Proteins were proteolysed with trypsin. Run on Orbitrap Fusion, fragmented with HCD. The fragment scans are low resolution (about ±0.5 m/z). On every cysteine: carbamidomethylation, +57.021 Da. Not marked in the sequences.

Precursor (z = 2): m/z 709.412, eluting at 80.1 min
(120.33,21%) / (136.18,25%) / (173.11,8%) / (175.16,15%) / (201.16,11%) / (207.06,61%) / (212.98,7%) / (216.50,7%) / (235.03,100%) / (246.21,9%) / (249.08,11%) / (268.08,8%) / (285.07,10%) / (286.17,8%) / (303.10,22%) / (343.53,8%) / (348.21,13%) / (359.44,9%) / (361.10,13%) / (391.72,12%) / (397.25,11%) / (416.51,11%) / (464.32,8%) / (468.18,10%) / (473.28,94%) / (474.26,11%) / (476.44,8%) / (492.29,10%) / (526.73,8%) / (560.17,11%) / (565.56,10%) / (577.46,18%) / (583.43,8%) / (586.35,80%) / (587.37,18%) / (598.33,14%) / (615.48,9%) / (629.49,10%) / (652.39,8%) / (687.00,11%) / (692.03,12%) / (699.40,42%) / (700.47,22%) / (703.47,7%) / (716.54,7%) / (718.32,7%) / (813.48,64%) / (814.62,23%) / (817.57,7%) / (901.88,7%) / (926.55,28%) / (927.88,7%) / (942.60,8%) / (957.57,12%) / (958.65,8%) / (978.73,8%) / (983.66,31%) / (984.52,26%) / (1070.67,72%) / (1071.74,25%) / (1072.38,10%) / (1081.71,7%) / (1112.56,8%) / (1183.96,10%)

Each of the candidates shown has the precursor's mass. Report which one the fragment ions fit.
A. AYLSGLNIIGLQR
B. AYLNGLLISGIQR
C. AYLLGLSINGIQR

AYLSGLNIIGLQR (A). b and y ions matched to peaks: 14 for A, 9 for B and 12 for C.

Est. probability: 0.99
Peak assignments: 136.18 imm(Y), 175.16 y1, 207.06 a2, 235.03 b2, 285.07 y2-H2O, 303.10 y2, 348.21 b3, 473.28 y4, 492.29 b5 or y9++, 526.73 y10-H2O++, 586.35 y5, 587.37 y5 M+1, 699.40 y6, 813.48 y7, 814.62 y7 M+1, 926.55 y8, 983.66 y9, 1070.67 y10, 1071.74 y10 M+1